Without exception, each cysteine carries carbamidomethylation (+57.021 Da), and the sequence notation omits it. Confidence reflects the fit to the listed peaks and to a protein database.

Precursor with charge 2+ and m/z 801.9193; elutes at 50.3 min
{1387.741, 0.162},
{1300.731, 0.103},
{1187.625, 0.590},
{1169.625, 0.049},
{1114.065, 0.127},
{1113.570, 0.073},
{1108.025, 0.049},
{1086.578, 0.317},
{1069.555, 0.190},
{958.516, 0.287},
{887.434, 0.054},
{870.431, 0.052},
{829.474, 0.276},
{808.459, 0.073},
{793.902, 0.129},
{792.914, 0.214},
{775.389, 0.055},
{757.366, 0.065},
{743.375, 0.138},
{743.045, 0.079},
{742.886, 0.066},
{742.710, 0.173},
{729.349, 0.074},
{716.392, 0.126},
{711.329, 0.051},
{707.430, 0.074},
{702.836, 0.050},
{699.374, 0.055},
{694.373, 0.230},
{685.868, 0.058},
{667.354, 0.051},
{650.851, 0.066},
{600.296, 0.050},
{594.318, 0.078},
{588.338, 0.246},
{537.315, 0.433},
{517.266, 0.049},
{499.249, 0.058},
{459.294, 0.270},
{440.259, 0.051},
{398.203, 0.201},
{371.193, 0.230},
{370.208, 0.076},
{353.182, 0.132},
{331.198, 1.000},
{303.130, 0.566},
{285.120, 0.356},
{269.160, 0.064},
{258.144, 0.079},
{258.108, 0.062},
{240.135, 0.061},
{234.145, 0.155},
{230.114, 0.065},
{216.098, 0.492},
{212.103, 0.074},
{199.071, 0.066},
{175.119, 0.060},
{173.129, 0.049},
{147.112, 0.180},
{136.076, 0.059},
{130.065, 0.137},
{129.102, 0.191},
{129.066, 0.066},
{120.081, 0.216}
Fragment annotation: 129.102 = y1-H2O, 147.112 = y1, 199.071 = b2-NH3, 212.103 = int(TQ-H2O), 216.098 = b2, 230.114 = int(TQ), 234.145 = y2, 240.135 = int(EK-H2O), 258.108 = int(QE), 258.144 = int(EK), 285.120 = b3-H2O, 303.130 = b3, 331.198 = y3, 353.182 = int(QEL-H2O), 371.193 = int(QEL), 398.203 = b4-H2O, 459.294 = y4, 499.249 = b5-H2O, 517.266 = b5, 588.338 = y5, 594.318 = y10(2+), 650.851 = y11(2+), 685.868 = y12-NH3(2+), 694.373 = y12(2+), 699.374 = y6-NH3, 716.392 = y6, 742.886 = y13-NH3(2+), 792.914 = parent-H2O(2+), 829.474 = y7, 887.434 = b8, 958.516 = y8, 1069.555 = y9-NH3, 1086.578 = y9, 1169.625 = y10-H2O, 1187.625 = y10, 1387.741 = y12
Sequence: TNSLTQELQEKPSK
Posterior probability: 0.99
Modifications: none
Elemental formula: C67H115N19O26
Backbone bonds with an ion: 12 of 13
Protein match: Alpha-N-acetylneuraminate alpha-2,8-sialyltransferase ST8SIA3 (ST8SIA3, O43173)
Position in protein: 76-89
Residues the ladder does not order: T1-N2

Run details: The sample was sourced from Homo sapiens. MS2 fragmentation method: HCD.